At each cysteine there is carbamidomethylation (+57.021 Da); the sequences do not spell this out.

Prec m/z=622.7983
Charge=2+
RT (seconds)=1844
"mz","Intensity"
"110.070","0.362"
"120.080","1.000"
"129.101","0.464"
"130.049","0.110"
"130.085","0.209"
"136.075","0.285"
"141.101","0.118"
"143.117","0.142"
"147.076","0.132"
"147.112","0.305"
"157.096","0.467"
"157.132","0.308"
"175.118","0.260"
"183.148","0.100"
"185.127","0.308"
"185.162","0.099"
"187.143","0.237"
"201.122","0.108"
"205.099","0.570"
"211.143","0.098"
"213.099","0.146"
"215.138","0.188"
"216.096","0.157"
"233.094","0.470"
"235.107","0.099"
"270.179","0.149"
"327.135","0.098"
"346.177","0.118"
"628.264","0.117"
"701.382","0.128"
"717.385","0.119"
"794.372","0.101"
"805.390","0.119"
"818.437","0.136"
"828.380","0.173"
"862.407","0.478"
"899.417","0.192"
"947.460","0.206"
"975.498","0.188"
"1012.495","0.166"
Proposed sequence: TMLASLTEANHG, probability 99%
Modifications: none
Calculated monoisotopic mass: 1243.5867 Da
Precursor mass error: -3.7 ppm
Share of listed intensity explained: 26%
Bond coverage: 6 of 11
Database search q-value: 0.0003
Order not shown by the fragments: T1-M2, S5-L6, T7-A9, H11-G12
Peak assignments: 213.10 = y(2) | 327.14 = y(3) | 628.26 = y(6) | 828.38 = y(8) | 899.42 = y(9) | 1012.50 = y(10) | 233.09 = b(2) | 346.18 = b(3) | 205.10 = a(2) | 110.07 = imm. H

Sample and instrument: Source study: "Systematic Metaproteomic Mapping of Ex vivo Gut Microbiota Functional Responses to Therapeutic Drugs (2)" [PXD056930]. Conditions of this sample: organism: human gut metagenome; material: feces (ex vivo cultured gut microbiota). Digest: trypsin. Mass spectrometer: Orbitrap Exploris 480. Fragmentation method: HCD.